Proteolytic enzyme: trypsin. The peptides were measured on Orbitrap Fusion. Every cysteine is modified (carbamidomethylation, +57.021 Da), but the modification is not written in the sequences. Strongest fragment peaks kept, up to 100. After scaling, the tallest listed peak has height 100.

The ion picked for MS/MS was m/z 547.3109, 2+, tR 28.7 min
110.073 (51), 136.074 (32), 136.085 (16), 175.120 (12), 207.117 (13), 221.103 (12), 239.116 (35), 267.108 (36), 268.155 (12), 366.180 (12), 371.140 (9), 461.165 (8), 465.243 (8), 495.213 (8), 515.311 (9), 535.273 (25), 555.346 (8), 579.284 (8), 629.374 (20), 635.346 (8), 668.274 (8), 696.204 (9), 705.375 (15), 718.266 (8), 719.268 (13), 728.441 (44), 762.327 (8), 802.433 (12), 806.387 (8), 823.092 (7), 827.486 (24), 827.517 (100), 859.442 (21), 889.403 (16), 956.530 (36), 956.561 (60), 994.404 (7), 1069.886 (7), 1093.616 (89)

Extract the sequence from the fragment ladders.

Charge 2+ and m/z 547.3109 put the neutral mass of the precursor at 1092.607 Da.

y-ion ladder, read starting at the C-terminus, from H2O plus a proton (19.018):
y1 175.120: +156.102 = R
y ion 629.374: +454.254 = unidentified residues
y ion 728.441: +99.067 = V
y ion 827.517: +99.076 = V
y ion 956.561: +129.044 = E
Going from the last y ion to the whole peptide (MH+): 137.05 = H

b ladder, starting at 1.007 for a proton, read from the N-terminus:
b2 267.108: +266.101 = tentatively E + H, order unknown
b3 366.180: +99.072 = V
b4 465.243: +99.063 = V
b5 579.284: +114.041 = N

b 579.284 plus y 175.120 differs from the neutral mass plus two protons by 340.22 = unidentified residues

The steps fix HEVVN[gap 340.22]R, where a mass stands for residues that they leave open.

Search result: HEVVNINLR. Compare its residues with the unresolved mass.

340.22 = INL (calculated 340.211)
Total: 1092.604 Da calculated, 1092.607 Da from the precursor.

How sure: 0.99
Annotation: 110.07: imm(H) | 175.12: y1 | 239.12: a2 | 267.11: b2 | 366.18: b3 | 465.24: b4 | 579.28: b5 | 629.37: y5 | 728.44: y6 | 827.52: y7 | 956.56: y8 | 1093.62: prec